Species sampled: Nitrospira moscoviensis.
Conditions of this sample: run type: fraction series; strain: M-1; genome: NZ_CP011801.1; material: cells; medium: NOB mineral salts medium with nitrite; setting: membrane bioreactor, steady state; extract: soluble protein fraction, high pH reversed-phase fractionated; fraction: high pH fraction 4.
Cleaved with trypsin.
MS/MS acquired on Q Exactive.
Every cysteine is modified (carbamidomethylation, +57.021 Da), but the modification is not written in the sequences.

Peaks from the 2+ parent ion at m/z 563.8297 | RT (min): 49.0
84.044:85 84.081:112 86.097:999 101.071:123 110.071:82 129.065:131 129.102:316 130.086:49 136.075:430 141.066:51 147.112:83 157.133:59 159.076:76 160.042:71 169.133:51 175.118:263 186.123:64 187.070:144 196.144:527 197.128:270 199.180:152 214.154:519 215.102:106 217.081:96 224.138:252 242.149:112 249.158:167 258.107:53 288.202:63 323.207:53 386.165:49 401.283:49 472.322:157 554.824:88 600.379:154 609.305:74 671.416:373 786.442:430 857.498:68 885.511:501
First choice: QIVDAQAIIR
Estimated confidence: 99%
Other contenders: none in contention
Modifications: none
Elemental formula: C49H87N15O15
Precursor error: -5.1 ppm
Bond coverage: 8 of 9
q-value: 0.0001
Protein match: Cobalt-precorrin-3B C(17)-methyltransferase (cbiH, A0A0K2GAP9)
Order not fixed by the main ion series: Q1-I2
Peak labels:
- y1, 175.118
- y2, 288.202
- y3, 401.283
- y4, 472.322
- y5, 600.379
- y6, 671.416
- y7, 786.442
- y8, 885.511
- b2, 242.149
- b2-H2O, 224.138
- b3-H2O, 323.207
- a1, 101.071
- a2, 214.154
- p-H2O++, 554.824
- int DA-CO, 159.076
- int DA, 187.070
- int VD, 215.102
- int DAQA, 386.165
- Imm-Q-NH3, 84.044
- Imm-L/I, 86.097